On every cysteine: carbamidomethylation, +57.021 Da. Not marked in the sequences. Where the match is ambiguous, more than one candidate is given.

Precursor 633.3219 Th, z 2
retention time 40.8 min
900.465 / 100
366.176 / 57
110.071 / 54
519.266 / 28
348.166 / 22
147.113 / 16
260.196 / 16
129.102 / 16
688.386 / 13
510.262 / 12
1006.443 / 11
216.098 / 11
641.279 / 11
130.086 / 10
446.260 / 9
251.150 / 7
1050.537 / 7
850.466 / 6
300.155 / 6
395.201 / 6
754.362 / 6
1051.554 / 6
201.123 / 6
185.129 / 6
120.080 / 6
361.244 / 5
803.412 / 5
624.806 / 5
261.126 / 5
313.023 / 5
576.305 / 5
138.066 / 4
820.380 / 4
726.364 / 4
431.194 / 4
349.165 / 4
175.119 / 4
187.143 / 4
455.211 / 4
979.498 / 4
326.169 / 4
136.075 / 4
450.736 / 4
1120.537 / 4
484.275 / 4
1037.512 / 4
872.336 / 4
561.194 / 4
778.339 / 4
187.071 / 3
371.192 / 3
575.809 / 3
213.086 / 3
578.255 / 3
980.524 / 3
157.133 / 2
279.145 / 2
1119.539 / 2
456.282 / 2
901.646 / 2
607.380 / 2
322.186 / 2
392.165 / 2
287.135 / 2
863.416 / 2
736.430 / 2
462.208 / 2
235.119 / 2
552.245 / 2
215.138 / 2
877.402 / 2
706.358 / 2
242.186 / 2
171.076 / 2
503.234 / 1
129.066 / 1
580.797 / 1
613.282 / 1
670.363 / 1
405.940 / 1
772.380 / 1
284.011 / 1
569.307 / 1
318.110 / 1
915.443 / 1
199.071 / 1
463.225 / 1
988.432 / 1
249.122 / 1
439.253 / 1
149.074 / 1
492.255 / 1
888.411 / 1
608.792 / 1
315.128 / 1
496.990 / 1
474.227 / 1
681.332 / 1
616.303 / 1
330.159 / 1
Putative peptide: DLHPDLEGQ[Deamidated]LK, probability 0.99
Theoretical neutral mass: 1264.6299 Da
Error: -0.5 ppm
Bond coverage: 9 of 10
Observed mass: 1264.629 Da
Ions assigned:
| m/z | ion |
|---|---|
| 900.465 | y8 |
| 366.176 | b3 |
| 110.071 | H immonium |
| 519.266 | y9++ |
| 348.166 | b3-H2O |
| 147.113 | y1 |
| 260.196 | y2 |
| 129.102 | y1-H2O |
| 688.386 | y6 |
| 510.262 | y9-H2O++ |
| 1006.443 | b9 |
| 641.279 | internal PDLEGQ[Deamidated] |
| 130.086 | y1-NH3 |
| 446.260 | y4 |
| 251.150 | internal LH |
| 300.155 | internal LEG |
| 201.123 | a2 |
| 803.412 | y7 |
| 624.806 | precursor-NH3++ |
| 820.380 | b7 |
| 455.211 | internal PDLE |
| 326.169 | internal PDL |
| 450.736 | y8++ |
| 187.071 | internal EG |
| 575.809 | y10++ |
| 213.086 | internal PD |
| 578.255 | b5 |
| 235.119 | internal HP |
| 877.402 | b8 |
| 242.186 | y2-H2O |
| 463.225 | b4 |
| 988.432 | b9-H2O |

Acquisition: Sample source (organism): Homo sapiens. Cleavage enzyme: trypsin. Fragmentation = HCD.